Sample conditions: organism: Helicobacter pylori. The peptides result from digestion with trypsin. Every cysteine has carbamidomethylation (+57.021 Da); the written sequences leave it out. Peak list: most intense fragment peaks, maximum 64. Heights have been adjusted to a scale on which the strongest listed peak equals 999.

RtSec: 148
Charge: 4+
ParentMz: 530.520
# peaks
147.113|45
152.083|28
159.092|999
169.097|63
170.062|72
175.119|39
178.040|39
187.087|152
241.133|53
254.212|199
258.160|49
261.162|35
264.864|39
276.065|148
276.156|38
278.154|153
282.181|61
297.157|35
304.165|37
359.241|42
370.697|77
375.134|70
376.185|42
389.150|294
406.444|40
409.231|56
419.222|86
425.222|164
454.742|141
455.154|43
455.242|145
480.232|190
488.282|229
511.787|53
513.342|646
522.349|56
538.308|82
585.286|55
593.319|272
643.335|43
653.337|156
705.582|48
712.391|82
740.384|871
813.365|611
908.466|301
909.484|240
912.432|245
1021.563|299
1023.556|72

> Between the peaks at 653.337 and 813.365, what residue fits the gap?
The separation is 160.028, consistent with cysteine (C) with carbamidomethylation at residue mass 160.031.

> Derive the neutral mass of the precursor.
The neutral mass is 2118.051 Da, from (m/z − 1.00728) × 4.

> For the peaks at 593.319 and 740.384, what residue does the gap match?
The separation is 147.065, consistent with phenylalanine (F) at residue mass 147.068.

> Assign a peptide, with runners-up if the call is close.
RAHDLFPALWVCDLFMK
Est. probability: 99%

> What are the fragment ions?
{"y1": 147.113, "y2": 278.154, "y3": 425.222, "y4": 538.308, "y5": 653.337, "y6": 813.365, "y7": 912.432, "b4": 480.232, "b5": 593.319, "b5++": 297.157, "b6": 740.384, "b6++": 370.697, "b7++": 419.222, "b8": 908.466, "b8++": 454.742, "b9": 1021.563, "a6": 712.391, "internal-PA": 169.097, "internal-LF": 261.162, "internal-CD": 276.065, "internal-PAL": 282.181, "internal-VCD": 375.134, "internal-DLF": 376.185, "internal-CDL": 389.150, "Imm-W": 159.092, "b8++ 13C": 455.242}

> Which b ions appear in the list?
b4, b5, b6, b7, b8 and b9.

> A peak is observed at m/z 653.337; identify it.
What appears at m/z 653.337 is y5, namely the last 5 residues (DLFMK), charge 1+.

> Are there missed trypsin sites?
The sequence shows 1: after R1.